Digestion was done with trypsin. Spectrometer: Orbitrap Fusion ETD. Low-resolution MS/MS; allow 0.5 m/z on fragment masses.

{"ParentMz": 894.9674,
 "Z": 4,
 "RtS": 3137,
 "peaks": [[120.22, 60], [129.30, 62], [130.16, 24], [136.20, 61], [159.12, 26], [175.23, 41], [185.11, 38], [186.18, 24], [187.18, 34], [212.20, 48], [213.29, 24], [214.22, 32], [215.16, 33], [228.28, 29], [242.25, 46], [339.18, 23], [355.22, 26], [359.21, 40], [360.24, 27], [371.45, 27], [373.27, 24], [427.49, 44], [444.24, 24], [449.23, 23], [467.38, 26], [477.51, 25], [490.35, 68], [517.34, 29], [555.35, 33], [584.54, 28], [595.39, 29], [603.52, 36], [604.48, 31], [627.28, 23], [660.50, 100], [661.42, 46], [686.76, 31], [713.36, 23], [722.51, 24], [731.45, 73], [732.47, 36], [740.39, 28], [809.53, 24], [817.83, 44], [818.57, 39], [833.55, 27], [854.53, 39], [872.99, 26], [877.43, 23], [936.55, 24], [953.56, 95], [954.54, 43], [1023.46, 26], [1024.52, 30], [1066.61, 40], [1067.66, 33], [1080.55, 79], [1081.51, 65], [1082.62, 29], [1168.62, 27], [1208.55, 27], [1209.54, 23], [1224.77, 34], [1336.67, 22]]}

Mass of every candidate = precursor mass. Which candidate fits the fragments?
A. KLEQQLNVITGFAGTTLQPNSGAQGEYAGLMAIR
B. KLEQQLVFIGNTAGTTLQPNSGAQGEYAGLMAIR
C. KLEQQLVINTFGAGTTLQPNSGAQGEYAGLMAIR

A, i.e. KLEQQLNVITGFAGTTLQPNSGAQGEYAGLMAIR. Matched ions (b and y): 25 for A, 19 for B and 21 for C.

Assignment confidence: 99%
Peak annotations: imm. F at 120.22, imm. Y at 136.20, y1 at 175.23, a2 at 214.22, b2 at 242.25, y3 at 359.21, b8++ at 477.51, y4 at 490.35, b10++ at 584.54, y5 at 603.52, b5 at 627.28, y6 at 660.50, y6 M+1 at 661.42, b12++ at 686.76, y7 at 731.45, y7 M+1 at 732.47, b6 at 740.39, b7 at 854.53, y17-H2O++ at 872.99, y8-NH3 at 877.43, b8-NH3 at 936.55, b8 at 953.56, b8 M+1 at 954.54, y9 at 1023.46, b9 at 1066.61, b9 M+1 at 1067.66, y10 at 1080.55, y10 M+1 at 1081.51, y11 at 1208.55, y11 M+1 at 1209.54, b11 at 1224.77, y13 at 1336.67